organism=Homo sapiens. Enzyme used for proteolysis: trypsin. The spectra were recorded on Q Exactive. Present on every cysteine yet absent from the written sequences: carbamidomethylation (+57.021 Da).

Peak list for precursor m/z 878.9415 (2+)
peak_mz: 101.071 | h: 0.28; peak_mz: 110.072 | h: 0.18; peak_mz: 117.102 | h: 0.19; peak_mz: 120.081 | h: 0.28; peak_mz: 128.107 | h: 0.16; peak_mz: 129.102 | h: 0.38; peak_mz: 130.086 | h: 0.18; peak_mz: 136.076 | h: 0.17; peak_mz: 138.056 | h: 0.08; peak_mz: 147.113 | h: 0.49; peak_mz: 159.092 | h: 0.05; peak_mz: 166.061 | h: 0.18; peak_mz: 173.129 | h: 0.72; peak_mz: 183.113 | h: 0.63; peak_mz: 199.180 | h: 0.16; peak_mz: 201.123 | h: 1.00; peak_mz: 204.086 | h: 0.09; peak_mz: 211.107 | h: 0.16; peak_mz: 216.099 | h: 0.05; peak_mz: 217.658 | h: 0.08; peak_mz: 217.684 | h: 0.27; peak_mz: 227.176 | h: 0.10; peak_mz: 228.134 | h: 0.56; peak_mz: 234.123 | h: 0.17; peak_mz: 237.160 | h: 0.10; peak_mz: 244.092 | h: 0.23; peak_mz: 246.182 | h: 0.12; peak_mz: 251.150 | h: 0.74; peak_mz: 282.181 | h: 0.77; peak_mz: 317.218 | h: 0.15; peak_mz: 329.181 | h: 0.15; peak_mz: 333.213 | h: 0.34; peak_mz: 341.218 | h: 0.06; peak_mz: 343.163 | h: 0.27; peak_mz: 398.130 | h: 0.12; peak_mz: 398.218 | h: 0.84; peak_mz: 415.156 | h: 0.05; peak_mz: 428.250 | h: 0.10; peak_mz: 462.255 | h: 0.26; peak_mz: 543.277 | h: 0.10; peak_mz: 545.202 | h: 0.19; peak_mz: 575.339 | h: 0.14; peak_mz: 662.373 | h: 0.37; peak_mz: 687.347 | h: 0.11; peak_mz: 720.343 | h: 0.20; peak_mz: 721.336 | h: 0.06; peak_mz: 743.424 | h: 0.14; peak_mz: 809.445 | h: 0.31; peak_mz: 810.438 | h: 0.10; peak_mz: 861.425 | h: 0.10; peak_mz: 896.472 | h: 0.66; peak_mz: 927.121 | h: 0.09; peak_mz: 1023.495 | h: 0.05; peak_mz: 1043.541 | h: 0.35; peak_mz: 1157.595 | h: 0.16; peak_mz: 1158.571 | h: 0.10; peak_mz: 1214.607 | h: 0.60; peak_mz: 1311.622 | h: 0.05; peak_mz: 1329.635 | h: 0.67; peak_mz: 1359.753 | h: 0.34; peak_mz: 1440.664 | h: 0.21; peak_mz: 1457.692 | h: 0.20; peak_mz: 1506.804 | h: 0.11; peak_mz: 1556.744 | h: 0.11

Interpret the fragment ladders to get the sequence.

The precursor has m/z 878.9415 and charge 2+, which gives a neutral mass of 1755.868 Da.

y ladder (C-terminus first), start = water + proton (19.018):
y1 147.113: +128.095 = K
y2 246.182: +99.069 = V
y3 333.213: +87.031 = S
y4 462.255: +129.042 = E
y5 575.339: +113.084 = L/I
y6 662.373: +87.034 = S
y7 809.445: +147.072 = F
y8 896.472: +87.027 = S
y9 1043.541: +147.069 = F
y10 1157.595: +114.054 = N
y11 1214.607: +57.012 = G
y12 1329.635: +115.028 = D
y13 1457.692: +128.057 = Q
Remainder from the last y ion to MH+: 299.18 = an unresolved gap

b series, read from the N-terminus, beginning at a proton (1.007):
b2 201.123: +200.116 = a mass that would fit L/I + S, or T + V
b4 428.250: +227.127 = a mass that would fit A + R, or L/I + N, or Q + V
b5 543.277: +115.027 = D

From b 201.123, y 1457.692 and the neutral mass: 99.07 = V

These steps get as far as [200.116]VQDGNFSFSLESVK, leaving the gaps open. Mass does not tell L from I, so L stands for either.

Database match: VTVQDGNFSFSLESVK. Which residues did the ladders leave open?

200.116 = VT (calculated 200.116)
Its calculated mass is 1755.868 Da, and the precursor gives 1755.868.

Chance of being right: 99%
Assigned peaks:
  201.12 b2+
  282.18 b3-H2O+
  173.13 a2+
  1329.64 y12+
  896.47 y8+
  183.11 b2-H2O+
  1214.61 y11+
  228.13 internal-VQ
  147.11 y1+
  129.10 y1-H2O+
  662.37 y6+
  1043.54 y9+
  333.21 y3+
  809.45 y7+
  101.07 Imm-Q
  120.08 Imm-F
  343.16 internal-VQD
  462.26 y4+
  244.09 internal-QD
  1440.66 y13-NH3+
  1457.69 y13+
  720.34 y13-H2O++
  130.09 y1-NH3+
  1157.60 y10+
  329.18 internal-TVQ
  575.34 y5+
  246.18 y2+
  543.28 b5+
  428.25 b4+
  1311.62 y12-H2O+
  216.10 internal-QD-CO
  415.16 internal-QDGN